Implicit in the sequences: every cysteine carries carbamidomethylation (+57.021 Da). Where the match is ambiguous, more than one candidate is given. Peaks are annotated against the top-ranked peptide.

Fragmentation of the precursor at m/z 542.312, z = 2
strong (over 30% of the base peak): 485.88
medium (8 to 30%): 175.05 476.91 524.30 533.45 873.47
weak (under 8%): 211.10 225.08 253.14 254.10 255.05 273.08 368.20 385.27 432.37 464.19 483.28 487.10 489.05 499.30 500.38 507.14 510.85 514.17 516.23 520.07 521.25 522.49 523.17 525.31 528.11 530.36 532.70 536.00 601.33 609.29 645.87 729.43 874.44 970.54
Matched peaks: [(530.36, "y6"), (601.33, "y7"), (729.43, "y8"), (873.47, "y10"), (970.54, "y11"), (485.88, "y11 2+"), (211.10, "b2"), (483.28, "b5"), (476.91, "y11-H2O 2+"), (533.45, "precursor-H2O 2+"), (874.44, "y10 iso1")]
Candidate sequences:
* IPGSQAAAAGLK, probable, 90%
Formula: C47H82N14O15
Monoisotopic mass: 1082.6084 Da
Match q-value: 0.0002
Order not shown by the fragments: G3-S4, A7-K12

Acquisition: Synthetic tryptic peptides representing human proteins were made in pools of about 1,000 peptides and measured by LC-MS/MS. Runs differ by peptide pool and by fragmentation method (HCD, CID, ETD, EThCD), to build a spectral library for deep-learning spectrum prediction. The sample: run type: standard; material: synthetic tryptic peptide pool. Instrument and fragmentation method: Orbitrap Fusion ETD, CID. Low-resolution MS/MS; allow 0.5 m/z on fragment masses. These are synthetic peptides, not a digest.